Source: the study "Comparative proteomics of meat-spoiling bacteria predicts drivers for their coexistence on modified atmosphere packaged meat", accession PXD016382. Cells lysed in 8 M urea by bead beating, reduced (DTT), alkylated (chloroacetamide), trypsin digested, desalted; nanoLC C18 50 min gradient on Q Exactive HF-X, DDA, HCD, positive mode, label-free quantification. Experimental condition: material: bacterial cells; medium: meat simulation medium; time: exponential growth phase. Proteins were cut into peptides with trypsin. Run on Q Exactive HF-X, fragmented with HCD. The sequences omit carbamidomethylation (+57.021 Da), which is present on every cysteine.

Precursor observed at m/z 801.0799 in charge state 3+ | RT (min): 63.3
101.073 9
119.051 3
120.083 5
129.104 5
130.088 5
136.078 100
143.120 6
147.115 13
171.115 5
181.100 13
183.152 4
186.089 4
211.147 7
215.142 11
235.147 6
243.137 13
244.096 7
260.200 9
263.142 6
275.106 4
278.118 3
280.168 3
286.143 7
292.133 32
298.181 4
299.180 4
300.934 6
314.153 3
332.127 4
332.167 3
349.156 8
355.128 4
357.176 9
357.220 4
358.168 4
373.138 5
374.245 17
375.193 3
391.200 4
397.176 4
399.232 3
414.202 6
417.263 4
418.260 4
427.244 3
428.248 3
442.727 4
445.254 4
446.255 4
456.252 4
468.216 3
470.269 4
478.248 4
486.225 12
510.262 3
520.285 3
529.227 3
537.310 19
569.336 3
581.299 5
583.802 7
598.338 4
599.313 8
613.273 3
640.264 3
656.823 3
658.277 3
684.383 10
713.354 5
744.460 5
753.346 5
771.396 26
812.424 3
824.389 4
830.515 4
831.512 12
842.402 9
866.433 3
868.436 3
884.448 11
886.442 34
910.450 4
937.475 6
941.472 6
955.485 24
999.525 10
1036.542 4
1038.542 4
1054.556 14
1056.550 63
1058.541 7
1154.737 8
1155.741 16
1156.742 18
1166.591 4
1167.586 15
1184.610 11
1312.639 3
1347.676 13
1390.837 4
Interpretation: IEDQLGDLAVYQGLDSFYNLK
Probability: 0.99
Could also be: none in contention
Mods: none; Formula: C109H165N25O36; Share of listed intensity explained: 68%; Backbone bonds with an ion: 16 of 20; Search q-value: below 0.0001; Source protein: Enolase (eno, A0A2R7ZY60); Protein positions: 409-429; Taxon: Carnobacterium divergens; Observed mass: 2400.218 Da
Peaks accounted for:
101.073 → imm(Q)
120.083 → imm(F)
129.104 → y1-H2O
130.088 → y1-NH3
136.078 → imm(Y)
143.120 → int LG-CO
147.115 → y1
171.115 → int LG
186.089 → int QG
215.142 → a2
235.147 → int VY-CO
243.137 → b2
244.096 → int DQ
260.200 → y2
263.142 → int VY
278.118 → int YN
286.143 → int LGD
292.133 → int YQ
349.156 → int YQG
355.128 → int EDQ-H2O
357.220 → y3-NH3
358.168 → b3
373.138 → int EDQ
374.245 → y3
391.200 → int VYQ
399.232 → int LGDL
414.202 → int DQLG
468.216 → b4-H2O
486.225 → b4
520.285 → y4-NH3
537.310 → y4
581.299 → b5-H2O
583.802 → y10-H2O++
599.313 → b5
684.383 → y5
753.346 → b7-H2O
866.433 → b8-H2O
868.436 → y7-H2O
884.448 → b8
886.442 → y7
937.475 → b9-H2O
955.485 → b9
999.525 → y8
1036.542 → b10-H2O
1038.542 → y9-H2O
1054.556 → b10
1056.550 → y9
1166.591 → y10-H2O
1167.586 → y10-NH3
1184.610 → y10
1347.676 → y11